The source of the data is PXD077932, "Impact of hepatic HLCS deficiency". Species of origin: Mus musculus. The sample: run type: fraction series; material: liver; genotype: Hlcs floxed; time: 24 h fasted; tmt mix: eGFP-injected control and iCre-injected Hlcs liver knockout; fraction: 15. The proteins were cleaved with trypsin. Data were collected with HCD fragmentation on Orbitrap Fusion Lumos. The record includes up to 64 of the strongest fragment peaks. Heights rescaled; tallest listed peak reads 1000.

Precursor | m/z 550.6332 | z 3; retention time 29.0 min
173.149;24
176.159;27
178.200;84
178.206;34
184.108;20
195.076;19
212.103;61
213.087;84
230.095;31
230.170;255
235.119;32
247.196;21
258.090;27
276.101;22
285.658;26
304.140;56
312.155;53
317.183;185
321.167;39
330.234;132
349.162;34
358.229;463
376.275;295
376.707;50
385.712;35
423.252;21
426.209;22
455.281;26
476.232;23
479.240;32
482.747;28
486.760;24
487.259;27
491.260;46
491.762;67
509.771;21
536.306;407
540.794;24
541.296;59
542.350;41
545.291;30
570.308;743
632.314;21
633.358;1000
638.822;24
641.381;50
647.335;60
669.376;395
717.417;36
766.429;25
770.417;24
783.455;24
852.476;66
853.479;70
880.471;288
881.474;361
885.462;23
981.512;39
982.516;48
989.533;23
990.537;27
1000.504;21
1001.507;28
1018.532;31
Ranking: {"[+229.1629]-QPDVPNHPC[+57.0215]K[+229.1629]": 0.99}
PTMs: a TMT 6/10/11-plex tag on the N-terminus, carbamidomethylation on C9 and a TMT 6/10/11-plex tag on K10
Chemical formula: C66[13C]8H118N18[15N]2O20S
Calculated monoisotopic mass: 1648.8761 Da
Mass error: +1.0 ppm
Bonds covered: 9 of 9
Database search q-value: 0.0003
Protein match: Prolow-density lipoprotein receptor-related protein 1 (Lrp1, Q91ZX7)
Location: 3287-3296
Protein's organism: Mus musculus
Peak assignments:
633.358: y3
570.308: b3
358.229: b1
536.306: y2
669.376: b4
376.275: y1
880.471: b6
230.170: intact tag
317.183: y3 2+
330.234: a1
213.087: internal PD
853.479: a6 M+1
852.476: a6
212.103: internal PN
312.155: internal PDV
641.381: a4
491.260: y6 2+
981.512: y6
385.712: y4 2+
349.162: internal PNH
235.119: internal HP
230.095: internal PC[+57.0215]-CO
482.747: y6-NH3 2+
258.090: internal PC[+57.0215]
455.281: b2
766.429: b5
770.417: y4
540.794: y7 2+
1000.504: b7-NH3
184.108: internal PN-CO